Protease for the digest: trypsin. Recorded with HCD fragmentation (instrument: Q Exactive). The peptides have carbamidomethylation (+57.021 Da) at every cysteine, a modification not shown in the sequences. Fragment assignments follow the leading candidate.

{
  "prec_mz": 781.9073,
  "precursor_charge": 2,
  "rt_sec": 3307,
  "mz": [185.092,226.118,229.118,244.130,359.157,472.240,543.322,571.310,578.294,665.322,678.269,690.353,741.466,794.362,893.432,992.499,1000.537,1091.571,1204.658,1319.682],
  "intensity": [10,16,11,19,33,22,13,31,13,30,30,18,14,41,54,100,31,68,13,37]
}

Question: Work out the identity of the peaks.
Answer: 578.294 [y5]; 665.322 [y6 +S]; 794.362 [y7 +E]; 893.432 [y8 +V]; 992.499 [y9 +V]; 1091.571 [y10 +V]; 1204.658 [y11 +I]; 1319.682 [y12 +D]; 244.130 [b2 +DK]; 359.157 [b3 +D]; 472.240 [b4 +I]; 571.310 [b5 +V]; 226.118 [b2-18]; 229.118 [int. DI]

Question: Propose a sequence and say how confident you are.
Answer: DKDIVVVESSTSQR (prob. 0.99)